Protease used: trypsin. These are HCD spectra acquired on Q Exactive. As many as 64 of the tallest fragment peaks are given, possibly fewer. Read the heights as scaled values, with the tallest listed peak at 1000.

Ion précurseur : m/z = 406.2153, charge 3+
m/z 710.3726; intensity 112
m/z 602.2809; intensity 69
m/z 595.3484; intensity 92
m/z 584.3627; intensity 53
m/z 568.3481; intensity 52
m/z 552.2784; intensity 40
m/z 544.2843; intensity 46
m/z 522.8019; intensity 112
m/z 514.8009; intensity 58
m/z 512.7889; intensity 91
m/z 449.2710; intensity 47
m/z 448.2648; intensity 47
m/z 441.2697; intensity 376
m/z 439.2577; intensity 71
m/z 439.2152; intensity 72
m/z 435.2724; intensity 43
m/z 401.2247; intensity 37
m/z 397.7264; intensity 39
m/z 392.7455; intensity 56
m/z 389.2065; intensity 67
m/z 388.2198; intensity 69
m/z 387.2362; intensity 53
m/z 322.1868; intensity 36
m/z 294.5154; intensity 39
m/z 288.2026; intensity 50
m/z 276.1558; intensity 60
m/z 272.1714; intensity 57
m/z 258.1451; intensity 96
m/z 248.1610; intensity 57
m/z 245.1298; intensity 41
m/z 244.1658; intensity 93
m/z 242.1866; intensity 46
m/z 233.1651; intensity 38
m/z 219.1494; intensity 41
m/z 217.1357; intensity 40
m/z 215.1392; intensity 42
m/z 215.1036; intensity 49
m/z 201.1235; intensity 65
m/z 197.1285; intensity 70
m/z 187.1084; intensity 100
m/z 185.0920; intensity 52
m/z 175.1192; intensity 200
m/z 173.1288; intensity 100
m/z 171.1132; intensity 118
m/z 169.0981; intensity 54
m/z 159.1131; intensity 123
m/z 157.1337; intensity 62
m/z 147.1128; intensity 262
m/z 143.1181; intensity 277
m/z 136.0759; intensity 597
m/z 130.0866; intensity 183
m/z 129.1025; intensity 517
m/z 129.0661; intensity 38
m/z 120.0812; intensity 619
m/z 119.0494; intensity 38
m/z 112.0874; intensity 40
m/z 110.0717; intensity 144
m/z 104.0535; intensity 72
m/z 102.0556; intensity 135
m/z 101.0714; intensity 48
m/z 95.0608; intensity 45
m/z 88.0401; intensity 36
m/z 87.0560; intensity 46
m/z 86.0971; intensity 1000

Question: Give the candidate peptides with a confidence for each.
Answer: LKIMEYYEK
Confidence: 0.99

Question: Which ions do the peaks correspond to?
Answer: imm(L/I) = 86.0971; imm(E) = 102.0556; imm(M) = 104.0535; y1-18 = 129.1025; y1-17 = 130.0866; imm(Y) = 136.0759; y1 = 147.1128; b2 = 242.1866; y2-18 = 258.1451; y2 = 276.1558; y3 = 439.2152; y8^2+ = 552.2784; y4 = 602.2809